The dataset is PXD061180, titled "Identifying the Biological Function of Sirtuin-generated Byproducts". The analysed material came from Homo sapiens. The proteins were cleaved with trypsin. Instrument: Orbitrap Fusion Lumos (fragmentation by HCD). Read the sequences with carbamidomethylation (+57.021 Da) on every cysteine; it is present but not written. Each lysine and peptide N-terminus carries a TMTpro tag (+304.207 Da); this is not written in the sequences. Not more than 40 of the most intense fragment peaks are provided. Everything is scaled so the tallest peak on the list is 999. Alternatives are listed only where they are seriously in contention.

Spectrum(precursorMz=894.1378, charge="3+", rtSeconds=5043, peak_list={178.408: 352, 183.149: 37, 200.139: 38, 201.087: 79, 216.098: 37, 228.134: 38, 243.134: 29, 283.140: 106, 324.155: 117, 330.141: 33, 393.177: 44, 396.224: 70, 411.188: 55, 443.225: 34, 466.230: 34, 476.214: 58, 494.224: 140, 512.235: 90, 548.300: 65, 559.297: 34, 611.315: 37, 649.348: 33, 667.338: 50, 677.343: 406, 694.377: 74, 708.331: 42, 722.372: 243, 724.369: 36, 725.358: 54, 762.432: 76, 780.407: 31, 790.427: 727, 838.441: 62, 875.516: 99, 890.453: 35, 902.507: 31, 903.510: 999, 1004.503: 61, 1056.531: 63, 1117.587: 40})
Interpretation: GGEELLPPESTPIPANLSQNLEA - 60%
Precursor neutral mass: 2679.392 Da
What each peak is: NL-CO internal at 200.139 | y2-H2O at 201.087 | SQ internal at 216.098 | NL internal at 228.134 | EL internal at 243.134 | PAN internal at 283.140 | PPE internal at 324.155 | SQN internal at 330.141 | IPAN internal at 396.224 | PPES internal at 411.188 | NLSQ internal at 443.225 | PPEST internal at 512.235 | b3 at 548.300 | PANLSQ internal at 611.315 | a4 at 649.348 | b4 at 677.343 | a5 at 762.432 | b5 at 790.427 | a6 at 875.516 | b6 at 903.510 | y10 at 1056.531